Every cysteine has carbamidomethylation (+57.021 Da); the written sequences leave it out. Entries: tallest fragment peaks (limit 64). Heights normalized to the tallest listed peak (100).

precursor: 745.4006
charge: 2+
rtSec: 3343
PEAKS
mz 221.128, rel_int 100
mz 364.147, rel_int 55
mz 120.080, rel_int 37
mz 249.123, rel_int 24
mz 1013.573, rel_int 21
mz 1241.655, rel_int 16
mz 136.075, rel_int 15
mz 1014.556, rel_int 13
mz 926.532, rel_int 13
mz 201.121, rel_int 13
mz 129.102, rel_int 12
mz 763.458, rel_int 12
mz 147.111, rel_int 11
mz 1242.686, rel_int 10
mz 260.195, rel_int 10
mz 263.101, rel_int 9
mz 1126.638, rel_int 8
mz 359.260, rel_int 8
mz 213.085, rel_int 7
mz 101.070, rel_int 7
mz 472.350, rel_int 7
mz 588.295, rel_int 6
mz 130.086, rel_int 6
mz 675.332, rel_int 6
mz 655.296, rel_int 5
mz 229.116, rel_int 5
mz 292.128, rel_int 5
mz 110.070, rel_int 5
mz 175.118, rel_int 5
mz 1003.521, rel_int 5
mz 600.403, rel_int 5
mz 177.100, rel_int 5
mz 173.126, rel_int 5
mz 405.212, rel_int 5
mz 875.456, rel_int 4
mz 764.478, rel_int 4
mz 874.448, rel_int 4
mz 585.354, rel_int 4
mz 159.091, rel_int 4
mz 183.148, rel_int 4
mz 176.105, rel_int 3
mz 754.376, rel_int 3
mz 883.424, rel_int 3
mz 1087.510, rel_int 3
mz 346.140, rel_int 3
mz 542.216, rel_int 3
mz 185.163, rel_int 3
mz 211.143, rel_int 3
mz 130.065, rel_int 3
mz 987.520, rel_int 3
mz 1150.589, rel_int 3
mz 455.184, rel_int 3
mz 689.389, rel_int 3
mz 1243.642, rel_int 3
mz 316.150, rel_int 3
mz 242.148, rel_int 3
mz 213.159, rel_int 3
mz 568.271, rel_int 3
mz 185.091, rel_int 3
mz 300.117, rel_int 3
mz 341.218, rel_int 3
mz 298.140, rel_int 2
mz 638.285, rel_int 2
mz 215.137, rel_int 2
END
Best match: TFDLSYYQLVLK, 0.99
Calculated mass: 1488.7864 Da
Precursor error: +0.1 ppm
Intensity explained: 76%
Bonds covered: 10 of 11
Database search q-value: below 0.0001
Ions assigned:
- 221.128: a2
- 364.147: b3
- 120.080: Imm-F
- 249.123: b2
- 1013.573: y8
- 1241.655: y10
- 136.075: Imm-Y
- 926.532: y7
- 201.121: internal-LS
- 129.102: y1-H2O
- 763.458: y6
- 147.111: y1
- 260.195: y2
- 263.101: internal-FD
- 1126.638: y9
- 359.260: y3
- 101.070: Imm-Q
- 472.350: y4
- 130.086: y1-NH3
- 229.116: internal-DL
- 292.128: internal-YQ
- 600.403: y5
- 173.126: internal-LS-CO
- 405.212: internal-YQL
- 346.140: b3-H2O
- 542.216: internal-SYYQ
- 185.163: internal-LV-CO
- 316.150: internal-DLS
- 242.148: internal-QL
- 213.159: internal-LV
- 568.271: internal-YYQL
- 341.218: internal-QLV
- 298.140: internal-DLS-H2O

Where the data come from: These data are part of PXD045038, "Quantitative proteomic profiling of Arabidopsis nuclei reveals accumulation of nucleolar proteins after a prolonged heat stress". Biological source: Arabidopsis thaliana. Sample conditions: strain: Col-0; material: seedling nuclei; time: 15-day-old seedlings; medium: MS medium with 1% sucrose; extract: nuclear protein extract. The protease here was trypsin. For these measurements the instrument was Q Exactive Plus.